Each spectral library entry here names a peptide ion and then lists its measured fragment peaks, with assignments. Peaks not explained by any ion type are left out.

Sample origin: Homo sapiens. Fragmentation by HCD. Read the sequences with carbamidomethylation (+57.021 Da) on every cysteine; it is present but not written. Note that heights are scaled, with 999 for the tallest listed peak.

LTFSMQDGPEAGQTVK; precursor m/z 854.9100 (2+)
120.081	518	imm(F)
129.102	121	y1-H2O
147.112	102	y1
187.144	71	a2
197.128	134	b2-H2O
215.138	213	b2
235.105	51	int FS
244.091	97	int QD
246.181	75	y2
260.107	66	int MQ
344.197	125	b3-H2O
347.230	208	y3
431.227	88	b4-H2O
449.235	91	b4
532.306	370	y5
603.341	276	y6
829.441	386	y8
886.463	983	y9
1001.488	999	y10
1112.516	304	y11-NH3
1129.543	331	y11
1260.575	271	y12
1347.627	333	y13
1494.673	80	y14
Match confidence: 99%

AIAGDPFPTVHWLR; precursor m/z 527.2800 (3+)
110.071	240	imm(H)
120.081	639	imm(F)
157.134	999	a2
158.093	46	y1-NH3
159.091	56	imm(W)
173.129	81	int TV-CO
175.118	326	y1
185.128	209	b2
201.123	57	int TV
217.133	326	int PF-CO
245.129	65	int PF
288.203	63	y2
454.758	206	y7++
474.278	83	y3
611.340	187	y4
710.414	69	y5
908.511	726	y7
Match confidence: 90%